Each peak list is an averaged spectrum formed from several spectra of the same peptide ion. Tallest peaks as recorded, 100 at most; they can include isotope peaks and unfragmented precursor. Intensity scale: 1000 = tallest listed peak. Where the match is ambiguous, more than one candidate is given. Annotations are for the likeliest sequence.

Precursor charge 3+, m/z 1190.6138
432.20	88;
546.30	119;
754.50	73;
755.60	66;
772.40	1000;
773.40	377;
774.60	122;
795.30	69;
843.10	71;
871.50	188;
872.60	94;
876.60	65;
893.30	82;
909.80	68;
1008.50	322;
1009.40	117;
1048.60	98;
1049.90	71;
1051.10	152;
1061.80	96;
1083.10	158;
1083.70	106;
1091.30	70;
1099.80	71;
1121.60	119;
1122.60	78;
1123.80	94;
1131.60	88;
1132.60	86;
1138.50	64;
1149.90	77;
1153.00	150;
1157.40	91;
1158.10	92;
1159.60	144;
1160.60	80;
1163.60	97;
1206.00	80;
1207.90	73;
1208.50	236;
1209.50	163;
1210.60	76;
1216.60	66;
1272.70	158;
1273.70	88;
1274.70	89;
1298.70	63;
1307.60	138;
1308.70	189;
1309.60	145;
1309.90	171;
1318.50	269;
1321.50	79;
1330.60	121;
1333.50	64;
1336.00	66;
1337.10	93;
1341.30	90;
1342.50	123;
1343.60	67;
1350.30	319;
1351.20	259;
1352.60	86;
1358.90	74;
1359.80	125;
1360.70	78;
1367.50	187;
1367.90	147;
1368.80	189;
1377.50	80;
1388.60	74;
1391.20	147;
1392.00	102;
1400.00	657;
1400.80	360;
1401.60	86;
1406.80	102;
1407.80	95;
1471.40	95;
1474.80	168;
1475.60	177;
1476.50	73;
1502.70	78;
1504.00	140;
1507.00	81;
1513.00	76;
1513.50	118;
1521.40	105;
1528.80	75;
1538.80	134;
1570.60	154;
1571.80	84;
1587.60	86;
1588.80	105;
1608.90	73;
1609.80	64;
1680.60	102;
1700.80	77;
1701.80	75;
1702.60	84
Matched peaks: 432.20 [y4], 546.30 [y5 +N], 772.40 [y7 +PE], 871.50 [y8 +V], 1008.50 [y9 +H], 1121.60 [y10 +L], 1208.50 [y11 +S], 1307.60 [y12 +V], 1406.80 [y13 +V], 1608.90 [y15 +SD], 1048.60 [y19^2+], 1206.00 [y22^2+ +LSD], 1274.70 [y23^2+ +H], 1502.70 [y27^2+], 1680.60 [y31^2+], 795.30 [b8], 1159.60 [b11 +VQH], 1272.70 [b12 +L], 1359.80 [b13 +S], 1474.80 [b14 +D], 1700.80 [b16 +LL], 1350.30 [b25^2+], 1400.00 [b26^2+ +V], 1513.00 [b28^2+ +PE], 1341.30 [b25-H2O^2+], 1504.00 [b28-H2O^2+], 1131.60 [a11], 773.40 [y7 13C], 872.60 [y8 13C], 1009.40 [y9 13C], 1122.60 [y10 13C], 1160.60 [b11 13C], 1209.50 [y11 13C], 1273.70 [b12 13C], 1360.70 [b13 13C], 1407.80 [y13 13C], 1609.80 [y15 13C], 1701.80 [b16 13C]
First choice: LPLGNATQVQHLSDLLNM[+15.9949]SDVVSLHVPENPSTK (0.99)
PTMs: oxidation on M18; Calculated monoisotopic mass: 3568.8195 Da; Share of listed intensity explained: 48%; Protein: D-3-phosphoglycerate dehydrogenase (serA, P0A9T0); Position in protein: 186-218; Species: Escherichia coli

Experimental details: The sample is from Escherichia coli. The data were collected using CID fragmentation. Expect fragment mass errors of up to 0.5 m/z.